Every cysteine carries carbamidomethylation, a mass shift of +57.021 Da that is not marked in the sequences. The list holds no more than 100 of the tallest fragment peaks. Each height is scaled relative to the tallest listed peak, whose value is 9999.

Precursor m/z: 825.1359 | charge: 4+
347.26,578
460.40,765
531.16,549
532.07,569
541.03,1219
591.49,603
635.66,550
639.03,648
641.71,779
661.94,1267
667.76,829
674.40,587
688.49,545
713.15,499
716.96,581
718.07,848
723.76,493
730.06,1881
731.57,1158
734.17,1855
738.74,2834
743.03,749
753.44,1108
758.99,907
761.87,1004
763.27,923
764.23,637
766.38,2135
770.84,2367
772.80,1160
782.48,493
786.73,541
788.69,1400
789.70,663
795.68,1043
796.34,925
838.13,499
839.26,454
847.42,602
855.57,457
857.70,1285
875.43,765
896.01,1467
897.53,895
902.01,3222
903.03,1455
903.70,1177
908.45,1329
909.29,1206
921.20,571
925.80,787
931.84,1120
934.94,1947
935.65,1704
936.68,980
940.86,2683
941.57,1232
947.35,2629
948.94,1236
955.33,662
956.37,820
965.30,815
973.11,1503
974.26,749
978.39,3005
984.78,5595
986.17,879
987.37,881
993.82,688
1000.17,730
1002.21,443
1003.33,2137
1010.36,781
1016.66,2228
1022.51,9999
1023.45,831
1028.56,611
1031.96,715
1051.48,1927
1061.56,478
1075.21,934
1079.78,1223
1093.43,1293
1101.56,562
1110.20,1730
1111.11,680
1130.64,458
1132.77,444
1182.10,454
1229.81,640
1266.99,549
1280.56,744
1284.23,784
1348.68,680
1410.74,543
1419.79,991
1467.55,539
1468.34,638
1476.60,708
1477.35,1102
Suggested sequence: EAESCDCLQGFQIAHSLGGGTGSGM[+15.9949]GTLLISK
Match probability: 0.90
Chemical formula: C136H221N39O50S3
Calculated mass: 3296.5112 Da
Matched intensity: 26%
Order taken from the database: E1-L8, G10-T21, G24-M25, T27-L28, I30-K32
Marked peaks: 347.26 = y3 | 460.40 = y4 | 674.40 = y6 | 731.57 = y7 | 902.01 = y27-H2O^3 | 935.65 = y9 | 936.68 = y9 isotope | 947.35 = b8-H2O | 965.30 = b8 | 1022.51 = y10 | 1023.45 = y10 isotope | 1061.56 = y11-H2O | 1079.78 = y11 | 1093.43 = b9 | 1110.20 = b21^2 | 1182.10 = b23^2 | 1280.56 = b11-NH3 | 1284.23 = b25^2 | 1419.79 = b28^2

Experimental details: organism=Euglena gracilis. Experimental condition: strain: Z1; medium: Hutner's medium; material: flagellar fraction. The proteins underwent trypsin digestion. Spectra from LTQ Orbitrap Velos, fragmentation method CID. The fragment scans are low resolution (about ±0.5 m/z).